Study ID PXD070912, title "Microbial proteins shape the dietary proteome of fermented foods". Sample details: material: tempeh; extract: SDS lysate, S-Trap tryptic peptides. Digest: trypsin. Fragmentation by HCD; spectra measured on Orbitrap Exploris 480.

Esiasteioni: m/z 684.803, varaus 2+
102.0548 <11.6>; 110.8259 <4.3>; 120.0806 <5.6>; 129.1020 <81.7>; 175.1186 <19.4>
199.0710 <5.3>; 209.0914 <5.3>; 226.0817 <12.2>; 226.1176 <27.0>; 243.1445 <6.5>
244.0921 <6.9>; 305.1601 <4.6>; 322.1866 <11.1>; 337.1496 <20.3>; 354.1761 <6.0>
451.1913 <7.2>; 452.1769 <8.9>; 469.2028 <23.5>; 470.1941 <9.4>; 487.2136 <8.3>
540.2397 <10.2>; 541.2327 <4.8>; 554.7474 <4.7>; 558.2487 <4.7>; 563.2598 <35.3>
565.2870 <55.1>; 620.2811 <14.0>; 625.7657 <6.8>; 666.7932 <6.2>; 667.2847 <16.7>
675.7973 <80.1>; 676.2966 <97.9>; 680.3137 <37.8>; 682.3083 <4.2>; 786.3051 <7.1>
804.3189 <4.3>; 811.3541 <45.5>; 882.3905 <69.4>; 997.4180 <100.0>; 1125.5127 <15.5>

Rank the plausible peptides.
ENKDAMDGWFR, probability 99%

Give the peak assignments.
- a(1), 102.0548
- immonium F, 120.0806
- y(1), 175.1186
- b(2)-H2O, 226.0817
- int(NK), 243.1445
- b(2), 244.0921
- y(2)-NH3, 305.1601
- y(2), 322.1866
- b(3)-H2O, 354.1761
- b(4)-H2O, 469.2028
- b(4), 487.2136
- b(5)-H2O, 540.2397
- y(9)-NH3++, 554.7474
- b(5), 558.2487
- y(9)++, 563.2598
- y(4), 565.2870
- y(10)++, 620.2811
- precursor-H2O++, 675.7973
- precursor-H2O++ isotope, 676.2966
- y(5), 680.3137
- b(7)-H2O, 786.3051
- b(7), 804.3189
- y(6), 811.3541
- y(7), 882.3905
- y(8), 997.4180
- y(9), 1125.5127

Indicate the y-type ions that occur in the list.
y1, y2, y4, y5, y6, y7, y8, y9 and y10.

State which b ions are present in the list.
b2, b4, b5 and b7.